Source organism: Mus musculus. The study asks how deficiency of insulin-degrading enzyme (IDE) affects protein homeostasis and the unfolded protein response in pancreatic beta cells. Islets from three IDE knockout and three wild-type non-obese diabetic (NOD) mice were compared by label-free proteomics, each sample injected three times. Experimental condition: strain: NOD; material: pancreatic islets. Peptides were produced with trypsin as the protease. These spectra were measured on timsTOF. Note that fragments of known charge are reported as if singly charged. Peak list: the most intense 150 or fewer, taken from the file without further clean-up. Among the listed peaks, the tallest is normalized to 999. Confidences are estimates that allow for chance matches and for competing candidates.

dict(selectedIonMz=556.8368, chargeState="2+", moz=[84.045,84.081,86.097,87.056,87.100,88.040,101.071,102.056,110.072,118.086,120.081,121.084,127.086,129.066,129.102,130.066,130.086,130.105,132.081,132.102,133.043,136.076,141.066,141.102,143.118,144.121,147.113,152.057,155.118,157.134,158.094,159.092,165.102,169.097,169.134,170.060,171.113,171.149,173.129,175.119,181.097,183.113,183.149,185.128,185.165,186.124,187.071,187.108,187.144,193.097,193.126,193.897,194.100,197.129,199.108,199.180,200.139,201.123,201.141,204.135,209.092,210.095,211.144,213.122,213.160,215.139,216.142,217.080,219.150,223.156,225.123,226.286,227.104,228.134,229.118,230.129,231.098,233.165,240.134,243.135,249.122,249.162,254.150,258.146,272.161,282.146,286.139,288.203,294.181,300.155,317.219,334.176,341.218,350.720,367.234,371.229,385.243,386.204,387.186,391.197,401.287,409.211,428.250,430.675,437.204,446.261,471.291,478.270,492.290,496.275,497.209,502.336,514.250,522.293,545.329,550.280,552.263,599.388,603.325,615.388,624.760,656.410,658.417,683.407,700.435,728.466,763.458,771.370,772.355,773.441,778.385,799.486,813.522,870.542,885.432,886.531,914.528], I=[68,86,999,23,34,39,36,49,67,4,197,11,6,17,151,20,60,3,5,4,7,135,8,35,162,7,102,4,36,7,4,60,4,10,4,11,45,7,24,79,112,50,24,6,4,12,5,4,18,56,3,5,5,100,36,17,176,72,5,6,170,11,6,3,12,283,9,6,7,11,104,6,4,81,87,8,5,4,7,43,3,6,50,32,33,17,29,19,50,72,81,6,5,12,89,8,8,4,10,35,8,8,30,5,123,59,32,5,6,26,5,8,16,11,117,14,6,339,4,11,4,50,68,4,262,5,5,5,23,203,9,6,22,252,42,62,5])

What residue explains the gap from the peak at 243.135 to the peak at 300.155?
The interval measures 57.020 and matches glycine (G), residue mass 57.021.

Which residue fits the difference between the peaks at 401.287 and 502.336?
Peak-to-peak difference 101.049; matches threonine (T), residue mass 101.048.

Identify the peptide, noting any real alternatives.
ELGITPTIIR, probability 0.99

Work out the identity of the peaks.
[(84.05, "imm(E-H2O)"), (86.10, "imm(L/I)"), (87.10, "imm(L/I) iso1"), (102.06, "a1"), (143.12, "internal LG-CO"), (144.12, "internal LG-CO iso1"), (158.09, "y1-NH3"), (171.11, "internal LG"), (175.12, "y1"), (181.10, "internal TP-H2O"), (199.11, "internal TP"), (215.14, "a2"), (216.14, "a2 iso1"), (225.12, "b2-H2O"), (243.14, "b2"), (272.16, "a3"), (282.15, "b3-H2O"), (288.20, "y2"), (300.16, "b3"), (350.72, "y6++"), (385.24, "internal LGIT"), (401.29, "y3"), (496.28, "b5-H2O"), (502.34, "y4"), (599.39, "y5"), (683.41, "y6-NH3"), (700.44, "y6"), (813.52, "y7"), (870.54, "y8")]